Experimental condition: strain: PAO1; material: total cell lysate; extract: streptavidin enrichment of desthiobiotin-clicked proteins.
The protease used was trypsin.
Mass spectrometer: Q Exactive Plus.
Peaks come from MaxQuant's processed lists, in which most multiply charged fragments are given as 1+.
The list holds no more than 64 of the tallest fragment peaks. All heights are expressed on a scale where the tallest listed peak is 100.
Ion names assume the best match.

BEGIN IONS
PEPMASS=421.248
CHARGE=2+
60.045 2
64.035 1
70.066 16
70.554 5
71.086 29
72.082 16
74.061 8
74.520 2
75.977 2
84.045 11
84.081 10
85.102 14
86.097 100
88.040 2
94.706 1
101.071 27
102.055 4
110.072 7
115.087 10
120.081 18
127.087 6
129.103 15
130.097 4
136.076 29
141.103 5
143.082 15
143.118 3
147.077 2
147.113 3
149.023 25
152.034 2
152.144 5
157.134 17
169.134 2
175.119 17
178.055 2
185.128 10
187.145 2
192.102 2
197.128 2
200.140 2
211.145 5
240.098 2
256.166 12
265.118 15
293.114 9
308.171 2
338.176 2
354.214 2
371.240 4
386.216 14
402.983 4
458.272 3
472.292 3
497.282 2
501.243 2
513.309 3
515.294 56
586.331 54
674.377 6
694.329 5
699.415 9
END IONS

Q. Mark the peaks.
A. 175.12 = y1 +R, 371.24 = y3 +PV, 458.27 = y4 +S, 515.29 = y5 +G, 586.33 = y6 +A, 699.42 = y7 +L, 143.08 = b2 +AA, 256.17 = b3 +L, 354.21 = y3-NH3, 497.28 = y5-H2O, 115.09 = a2, 157.13 = internal-AL-CO, 169.13 = internal-PV-CO, 185.13 = internal-AL, 197.13 = internal-PV, 60.05 = imm. S, 70.07 = imm. P, 72.08 = imm. V, 86.10 = imm. L/I

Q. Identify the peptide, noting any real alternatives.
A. AALAGSPVR
Match confidence: confident, 99%

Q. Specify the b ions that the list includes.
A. b2 and b3.

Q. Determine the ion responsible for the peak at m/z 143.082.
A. For m/z 143.082, the assignment is b2: the first 2 residues (AA), charge 1+.